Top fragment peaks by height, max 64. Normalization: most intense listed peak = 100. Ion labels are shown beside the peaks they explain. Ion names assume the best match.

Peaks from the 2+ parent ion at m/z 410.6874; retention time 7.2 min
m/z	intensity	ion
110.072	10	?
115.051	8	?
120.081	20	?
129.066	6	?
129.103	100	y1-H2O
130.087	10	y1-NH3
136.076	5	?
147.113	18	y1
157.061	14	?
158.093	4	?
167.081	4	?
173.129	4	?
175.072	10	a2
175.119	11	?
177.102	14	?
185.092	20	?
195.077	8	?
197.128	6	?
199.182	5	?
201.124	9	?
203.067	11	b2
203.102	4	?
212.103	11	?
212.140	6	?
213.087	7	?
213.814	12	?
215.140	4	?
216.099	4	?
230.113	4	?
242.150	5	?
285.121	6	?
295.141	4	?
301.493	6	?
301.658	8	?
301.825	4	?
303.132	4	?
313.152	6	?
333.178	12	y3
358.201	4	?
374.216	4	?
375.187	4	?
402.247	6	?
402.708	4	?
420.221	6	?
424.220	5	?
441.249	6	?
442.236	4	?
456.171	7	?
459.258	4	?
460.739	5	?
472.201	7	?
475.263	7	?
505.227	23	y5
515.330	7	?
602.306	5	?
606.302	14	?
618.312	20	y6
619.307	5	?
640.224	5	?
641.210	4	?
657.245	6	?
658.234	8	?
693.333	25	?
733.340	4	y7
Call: SDLGDGEK
Confidence: 0.99
Calculated mass: 819.3610 Da
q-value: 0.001
Protein's organism: Danio rerio
Observed mass: 819.360 Da
Peptide ends: one end was not made by the enzyme
Order not fixed by the main ion series: G4-D5, G6-E7

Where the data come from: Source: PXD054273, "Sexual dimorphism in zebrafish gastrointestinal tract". Taxonomy: Danio rerio. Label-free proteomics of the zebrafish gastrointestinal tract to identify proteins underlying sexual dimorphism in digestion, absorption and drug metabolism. The sample: material: gastrointestinal tract. The protein sample was treated with trypsin for digestion. Spectra were recorded on Q Exactive HF using HCD fragmentation.